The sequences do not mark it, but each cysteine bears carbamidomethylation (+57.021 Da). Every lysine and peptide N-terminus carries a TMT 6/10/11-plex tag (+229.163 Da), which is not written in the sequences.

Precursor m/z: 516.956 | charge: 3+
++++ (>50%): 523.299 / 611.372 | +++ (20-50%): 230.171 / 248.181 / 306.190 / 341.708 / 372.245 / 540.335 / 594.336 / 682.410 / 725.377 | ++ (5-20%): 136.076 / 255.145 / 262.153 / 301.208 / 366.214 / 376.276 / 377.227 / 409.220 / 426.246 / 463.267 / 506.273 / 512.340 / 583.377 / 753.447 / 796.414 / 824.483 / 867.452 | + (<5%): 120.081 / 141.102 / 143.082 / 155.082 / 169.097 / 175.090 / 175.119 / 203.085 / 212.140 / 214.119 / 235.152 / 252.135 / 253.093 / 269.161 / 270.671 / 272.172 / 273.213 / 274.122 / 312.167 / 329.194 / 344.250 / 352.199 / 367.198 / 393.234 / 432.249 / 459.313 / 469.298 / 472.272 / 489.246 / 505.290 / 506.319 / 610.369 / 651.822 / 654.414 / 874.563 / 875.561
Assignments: [(611.372, "b5"), (523.299, "y5"), (540.335, "b4"), (682.410, "b6"), (594.336, "y6"), (725.377, "y7"), (230.171, "cleaved tag"), (372.245, "b2"), (796.414, "y8"), (426.246, "y4"), (506.273, "y5-NH3"), (409.220, "y4-NH3"), (753.447, "b7"), (262.153, "y5²⁺"), (301.208, "b1"), (824.483, "b8"), (583.377, "a5"), (867.452, "y9"), (512.340, "a4"), (255.145, "y2-NH3"), (175.090, "AM-CO internal"), (175.119, "y1"), (203.085, "AM internal"), (169.097, "AP internal"), (143.082, "AA internal"), (141.102, "AP-CO internal"), (273.213, "a1"), (329.194, "y3"), (252.135, "PPG internal"), (344.250, "a2"), (654.414, "a6"), (469.298, "b3"), (312.167, "y3-NH3"), (272.172, "y2"), (274.122, "AAM internal"), (155.082, "PG internal"), (214.119, "AAA internal")]
First choice: AAPAAAAAMAPPGPR
Probability correct: 99%
Alternatives: none in contention
Calculated mass: 1547.8445 Da; Protein match: Dihydrolipoyllysine-residue acetyltransferase component of pyruvate dehydrogenase complex, mitochondrial (Dlat, Q8BMF4); Order not fixed by the main ion series: none

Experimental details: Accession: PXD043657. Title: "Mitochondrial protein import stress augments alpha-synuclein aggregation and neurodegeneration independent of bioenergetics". Organism: Mus musculus. Sample details: material: spinal cord, Triton X-100 insoluble fraction; extract: 0.5% Triton X-100 insoluble fraction. Protein digestion was performed with trypsin. Data acquired on Orbitrap Fusion Lumos.